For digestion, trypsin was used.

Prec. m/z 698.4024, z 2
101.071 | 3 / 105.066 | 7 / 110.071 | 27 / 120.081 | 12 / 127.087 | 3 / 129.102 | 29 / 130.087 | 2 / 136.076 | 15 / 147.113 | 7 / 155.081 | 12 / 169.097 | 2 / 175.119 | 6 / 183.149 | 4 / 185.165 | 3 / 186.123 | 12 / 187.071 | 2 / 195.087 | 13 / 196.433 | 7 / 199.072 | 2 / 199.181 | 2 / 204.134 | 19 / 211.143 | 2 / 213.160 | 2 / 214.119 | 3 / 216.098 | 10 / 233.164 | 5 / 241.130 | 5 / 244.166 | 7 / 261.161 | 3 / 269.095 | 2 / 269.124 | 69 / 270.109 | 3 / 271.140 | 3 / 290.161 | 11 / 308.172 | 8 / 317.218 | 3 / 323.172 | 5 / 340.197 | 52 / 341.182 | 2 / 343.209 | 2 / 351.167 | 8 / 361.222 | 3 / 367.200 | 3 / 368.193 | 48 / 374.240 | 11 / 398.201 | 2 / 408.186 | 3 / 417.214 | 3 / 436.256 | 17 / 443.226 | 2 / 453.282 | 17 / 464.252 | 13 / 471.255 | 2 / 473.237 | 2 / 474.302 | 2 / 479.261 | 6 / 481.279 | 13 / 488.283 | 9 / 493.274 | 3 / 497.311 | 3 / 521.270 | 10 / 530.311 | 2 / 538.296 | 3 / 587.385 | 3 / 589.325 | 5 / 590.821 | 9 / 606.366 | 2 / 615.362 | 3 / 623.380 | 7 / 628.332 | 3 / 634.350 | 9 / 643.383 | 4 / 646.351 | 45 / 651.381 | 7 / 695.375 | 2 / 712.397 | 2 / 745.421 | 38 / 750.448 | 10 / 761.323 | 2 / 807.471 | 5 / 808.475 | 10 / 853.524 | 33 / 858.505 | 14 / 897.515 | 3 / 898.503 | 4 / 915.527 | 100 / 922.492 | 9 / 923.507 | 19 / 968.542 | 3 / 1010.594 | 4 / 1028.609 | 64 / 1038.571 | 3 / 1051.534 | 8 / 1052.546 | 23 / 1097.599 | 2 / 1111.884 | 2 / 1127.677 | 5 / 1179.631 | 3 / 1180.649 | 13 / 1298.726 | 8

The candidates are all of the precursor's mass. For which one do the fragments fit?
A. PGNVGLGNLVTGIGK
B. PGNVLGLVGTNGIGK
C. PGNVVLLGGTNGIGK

Chosen: B (PGNVLGLVGTNGIGK). Matching b and y ions: 12 for A, 20 for B and 15 for C.

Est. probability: 0.99
Peak annotations: y1 = 147.11 | y2 = 204.13 | y3 = 317.22 | y4 = 374.24 | y5 = 488.28 | y6 = 589.33 | y7 = 646.35 | y8 = 745.42 | y9 = 858.51 | y10 = 915.53 | y11 = 1028.61 | y12 = 1127.68 | b2 = 155.08 | b3 = 269.12 | b4 = 368.19 | b5 = 481.28 | b6 = 538.30 | b7 = 651.38 | b8 = 750.45 | b9 = 807.47 | y1-H2O = 129.10 | y1-NH3 = 130.09 | y2-H2O = 186.12 | y5-NH3 = 471.26 | y10-H2O = 897.52 | y10-NH3 = 898.50 | y11-H2O = 1010.59 | b4-NH3 = 351.17 | b5-NH3 = 464.25 | b6-NH3 = 521.27 | b7-NH3 = 634.35 | a2 = 127.09 | a3 = 241.13 | a4 = 340.20 | a5 = 453.28 | VL-CO internal = 185.17 | VL internal = 213.16 | NV internal = 214.12 | TN internal = 216.10 | GNV internal = 271.14